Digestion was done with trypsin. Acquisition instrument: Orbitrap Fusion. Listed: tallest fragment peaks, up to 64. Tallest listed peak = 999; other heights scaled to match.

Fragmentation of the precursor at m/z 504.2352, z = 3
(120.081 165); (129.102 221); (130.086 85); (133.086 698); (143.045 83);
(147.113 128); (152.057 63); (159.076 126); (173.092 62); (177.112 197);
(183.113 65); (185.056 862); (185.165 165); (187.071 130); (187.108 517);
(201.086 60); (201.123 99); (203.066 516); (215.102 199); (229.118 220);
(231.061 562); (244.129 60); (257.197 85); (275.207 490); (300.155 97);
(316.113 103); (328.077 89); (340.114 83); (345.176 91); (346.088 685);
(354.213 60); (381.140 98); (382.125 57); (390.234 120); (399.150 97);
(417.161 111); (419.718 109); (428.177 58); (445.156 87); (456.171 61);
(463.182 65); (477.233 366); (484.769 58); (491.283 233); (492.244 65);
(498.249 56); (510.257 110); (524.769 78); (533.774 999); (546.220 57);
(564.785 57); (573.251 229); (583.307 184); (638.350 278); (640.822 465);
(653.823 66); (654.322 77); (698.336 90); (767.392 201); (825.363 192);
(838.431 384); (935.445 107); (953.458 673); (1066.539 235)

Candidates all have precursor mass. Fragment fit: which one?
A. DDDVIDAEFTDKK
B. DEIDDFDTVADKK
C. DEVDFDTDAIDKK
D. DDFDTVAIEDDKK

Pick A, DDDVIDAEFTDKK. Count the b and y ions that match: 18 for A, 4 for B, 4 for C and 6 for D.

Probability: 0.99
Assignments:
y9++: 533.774
b3+: 346.088
y8+: 953.458
b2+: 231.061
y3-NH3++: 187.108
a2+: 203.066
y2+: 275.207
y11++: 640.822
y7+: 838.431
y8++: 477.233
y5+: 638.350
y9+: 1066.539
y4+: 491.283
y1-H2O+: 129.102
int ID: 229.118
y6+: 767.392
int DV: 215.102
y10++: 583.307
imm(F): 120.081
int DA: 187.071
y1+: 147.113
int DA-CO: 159.076
y3+: 390.234
a4+: 417.161
y7++: 419.718
y8-H2O+: 935.445
int DAE: 316.113
int ID-CO: 201.123
int IDA: 300.155
int TDK: 345.176
y12++: 698.336
b3-H2O+: 328.077
b4+: 445.156
y1-NH3+: 130.086
y2-H2O+: 257.197
y9-H2O++: 524.769
int DAEF: 463.182
int FTDK: 492.244
int AE-CO: 173.092
int AE: 201.086
int DK: 244.129